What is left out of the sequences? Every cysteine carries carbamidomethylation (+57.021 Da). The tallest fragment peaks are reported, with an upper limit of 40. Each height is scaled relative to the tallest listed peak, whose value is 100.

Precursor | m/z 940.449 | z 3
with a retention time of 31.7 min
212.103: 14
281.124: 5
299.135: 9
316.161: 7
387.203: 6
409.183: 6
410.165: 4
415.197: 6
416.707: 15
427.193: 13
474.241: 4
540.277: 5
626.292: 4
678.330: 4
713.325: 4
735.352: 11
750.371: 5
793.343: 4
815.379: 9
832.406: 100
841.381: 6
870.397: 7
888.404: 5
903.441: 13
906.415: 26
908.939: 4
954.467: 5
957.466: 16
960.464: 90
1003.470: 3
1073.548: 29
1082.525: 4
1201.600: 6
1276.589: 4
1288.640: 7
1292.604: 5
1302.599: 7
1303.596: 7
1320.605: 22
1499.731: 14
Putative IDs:
- TSTGESNKTPPGYPNSQIGAPGGFGQNR, probable, 90%
Modified residues: none; Calculated monoisotopic mass: 2818.3270 Da; Share of listed intensity explained: 89%; From protein: t-SNARE coiled-coil homology domain-containing protein (CTHT_0060980, G0SF67); Taxon: Chaetomium thermophilum; Precursor neutral mass: 2818.325 Da
Ions assigned: 212.103 internal PN | 281.124 internal PNS-H2O | 299.135 internal PNS | 415.197 internal PPGY | 416.707 y8 2+ | 427.193 internal PNSQ | 474.241 y4 | 540.277 internal PNSQI | 626.292 internal PPGYPN | 678.330 y6 | 735.352 y7 | 750.371 y15 2+ | 815.379 y8-NH3 | 832.406 y8 | 888.404 b9-H2O | 903.441 y9 | 906.415 b9 | 908.939 y18 2+ | 957.466 y19 2+ | 960.464 y10 | 1003.470 b10 | 1073.548 y11 | 1201.600 y12 | 1288.640 y13 | 1292.604 a13 | 1302.599 b13-H2O | 1303.596 b13-H2O iso1 | 1320.605 b13 | 1499.731 y15

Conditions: Species sampled: Thermochaetoides thermophila. The sample: material: purified mitochondrial complex I. The sample was digested using trypsin. The peptide ions were fragmented by HCD; the mass spectrometer was Orbitrap Fusion Lumos.